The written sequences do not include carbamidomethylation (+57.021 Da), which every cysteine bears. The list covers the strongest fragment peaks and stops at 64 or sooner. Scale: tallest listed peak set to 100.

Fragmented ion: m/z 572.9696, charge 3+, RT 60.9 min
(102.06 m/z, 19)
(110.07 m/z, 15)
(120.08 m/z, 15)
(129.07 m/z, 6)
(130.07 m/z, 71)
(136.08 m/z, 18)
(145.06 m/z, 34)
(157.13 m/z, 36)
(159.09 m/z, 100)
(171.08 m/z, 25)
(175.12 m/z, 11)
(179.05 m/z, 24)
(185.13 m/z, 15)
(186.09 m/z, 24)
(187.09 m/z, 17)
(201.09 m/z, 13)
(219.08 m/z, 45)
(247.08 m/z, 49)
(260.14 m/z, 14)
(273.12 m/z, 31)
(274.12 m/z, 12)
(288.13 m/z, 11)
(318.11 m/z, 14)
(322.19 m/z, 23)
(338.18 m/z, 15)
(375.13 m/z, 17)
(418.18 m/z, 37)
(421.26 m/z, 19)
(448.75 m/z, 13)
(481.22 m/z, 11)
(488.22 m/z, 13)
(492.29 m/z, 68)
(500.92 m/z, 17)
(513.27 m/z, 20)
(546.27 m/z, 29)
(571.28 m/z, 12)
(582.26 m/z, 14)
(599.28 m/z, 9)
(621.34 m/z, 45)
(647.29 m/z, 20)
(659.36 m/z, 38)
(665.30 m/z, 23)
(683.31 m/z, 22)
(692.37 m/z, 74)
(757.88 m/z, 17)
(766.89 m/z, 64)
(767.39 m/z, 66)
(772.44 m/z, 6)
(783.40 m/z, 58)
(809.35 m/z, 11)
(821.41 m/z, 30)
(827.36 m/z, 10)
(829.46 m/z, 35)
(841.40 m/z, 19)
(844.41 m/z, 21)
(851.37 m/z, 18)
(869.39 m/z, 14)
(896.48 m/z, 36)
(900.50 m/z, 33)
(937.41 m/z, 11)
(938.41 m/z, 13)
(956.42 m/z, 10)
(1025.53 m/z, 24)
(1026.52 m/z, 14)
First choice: ALSRPEELEAEAVFR - 0.99
Modifications: none; Chemical formula: C75H121N21O25; Calculated mass: 1715.8842 Da; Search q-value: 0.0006; Protein match: Dihydropyrimidinase-related protein 1 (Crmp1, Q62950); Organism: Rattus norvegicus; Stretches of unproven order: A1-L2, S3-E7
Fragment assignments:
imm E	102.06
imm F	120.08
a2	157.13
y1	175.12
b2	185.13
y2	322.19
y3	421.26
b8++	448.75
y4	492.29
b9++	513.27
y5	621.34
y6	692.37
y13-H2O++	757.88
y13++	766.89
y13++ M+1	767.39
b7	783.40
y7	821.41
b8	896.48
b9	1025.53

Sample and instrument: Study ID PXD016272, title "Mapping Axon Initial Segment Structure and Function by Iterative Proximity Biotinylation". The biological material was derived from Rattus norvegicus. The sample: strain: Sprague-Dawley; material: primary hippocampal neurons; extract: streptavidin pull-down of biotinylated proteins. The protease used was trypsin. Spectra were acquired by HCD fragmentation.